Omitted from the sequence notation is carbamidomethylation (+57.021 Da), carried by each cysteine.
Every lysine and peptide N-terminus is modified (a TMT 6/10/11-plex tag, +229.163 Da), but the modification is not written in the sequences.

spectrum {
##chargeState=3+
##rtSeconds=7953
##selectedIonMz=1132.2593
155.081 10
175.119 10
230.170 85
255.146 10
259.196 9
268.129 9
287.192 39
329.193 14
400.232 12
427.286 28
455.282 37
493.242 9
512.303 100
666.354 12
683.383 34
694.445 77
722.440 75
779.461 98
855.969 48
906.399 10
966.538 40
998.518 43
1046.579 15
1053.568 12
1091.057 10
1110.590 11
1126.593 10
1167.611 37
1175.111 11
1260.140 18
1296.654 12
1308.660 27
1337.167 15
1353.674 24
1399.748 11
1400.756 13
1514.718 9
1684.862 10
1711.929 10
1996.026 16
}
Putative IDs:
#1 GPAGPIGPP[Oxidation]GPAGQP[Oxidation]GDKGEGGSP[Oxidation]GLP[Oxidation]GIAGPR (75%)
Annotation: int(GP) at 155.081, y1 at 175.119, intact tag at 230.170, y2-NH3 at 255.146, a1 at 259.196, int(GPP[Oxidation]) at 268.129, b1 at 287.192, y3 at 329.193, y4 at 400.232, a3 at 427.286, b3 at 455.282, int(PP[Oxidation]GPAG) at 493.242, b4 at 512.303, y7-NH3 at 666.354, y7 at 683.383, a6 at 694.445, b6 at 722.440, b7 at 779.461, y16^2 at 855.969, y10 at 966.538, y19^2 at 998.518, b10 at 1046.579, y11 at 1053.568, y21^2 at 1091.057, y12 at 1110.590, y13 at 1167.611, y23^2 at 1175.111, y25^2 at 1260.140, y14 at 1296.654, y26^2 at 1308.660, y27^2 at 1337.167, y15 at 1353.674, b14 at 1399.748, b14 13C at 1400.756, b17 at 1684.862, y19 at 1996.026

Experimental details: The sample was taken from Mus musculus. Enzyme used for proteolysis: trypsin. Measured on Q Exactive (HCD).